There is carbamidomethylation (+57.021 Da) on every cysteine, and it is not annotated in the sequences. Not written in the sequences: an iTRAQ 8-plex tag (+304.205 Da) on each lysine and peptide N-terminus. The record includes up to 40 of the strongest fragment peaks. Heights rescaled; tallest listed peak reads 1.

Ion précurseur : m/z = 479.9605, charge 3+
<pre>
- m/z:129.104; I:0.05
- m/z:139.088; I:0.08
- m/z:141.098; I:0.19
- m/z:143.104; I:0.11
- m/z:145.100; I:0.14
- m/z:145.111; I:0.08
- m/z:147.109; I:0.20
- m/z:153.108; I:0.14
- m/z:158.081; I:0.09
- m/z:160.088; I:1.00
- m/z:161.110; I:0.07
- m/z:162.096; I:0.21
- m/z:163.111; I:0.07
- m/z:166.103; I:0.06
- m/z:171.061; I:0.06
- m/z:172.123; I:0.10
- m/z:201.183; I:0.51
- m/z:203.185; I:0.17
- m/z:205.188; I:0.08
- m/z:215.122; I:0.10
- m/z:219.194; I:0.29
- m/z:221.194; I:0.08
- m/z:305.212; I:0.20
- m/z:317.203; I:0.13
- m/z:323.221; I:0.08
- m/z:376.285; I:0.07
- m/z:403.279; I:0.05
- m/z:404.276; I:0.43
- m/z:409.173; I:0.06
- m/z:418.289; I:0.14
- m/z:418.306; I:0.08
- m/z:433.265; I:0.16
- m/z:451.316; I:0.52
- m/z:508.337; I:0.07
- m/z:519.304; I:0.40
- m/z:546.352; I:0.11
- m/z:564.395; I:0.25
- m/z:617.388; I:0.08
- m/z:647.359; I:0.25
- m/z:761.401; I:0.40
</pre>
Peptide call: VDQNLLK
P(correct): 99%
Modified residues: only the fixed ones
Chemical formula: C50[13C]14H112N16[15N]2O18
Mass error: -15.0 ppm
Intensity explained: 32%
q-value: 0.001
Source protein: Thimet oligopeptidase (Thop1, Q8C1A5)
Position in protein: 351-357
Precursor neutral mass: 1436.860 Da
Order taken from the database: none
Annotated peaks: 376.29 -> a1; 404.28 -> b1; 451.32 -> y1; 519.30 -> b2; 564.40 -> y2; 647.36 -> b3; 761.40 -> b4

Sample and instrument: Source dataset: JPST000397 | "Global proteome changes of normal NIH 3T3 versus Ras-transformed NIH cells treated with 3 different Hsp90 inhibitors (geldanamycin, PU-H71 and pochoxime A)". Sample from Mus musculus. Sample details: material: cultured fibroblast cells; time: 24 h treatment; medium: DMEM with 10% fetal bovine serum; mixed in run: normal NIH-3T3 and Ras-transformed NIH-3T3 cells treated with vehicle (DMSO), geldanamycin, PU-H71 or pochoxime A. Protease used: trypsin. Recorded on TripleTOF 5600.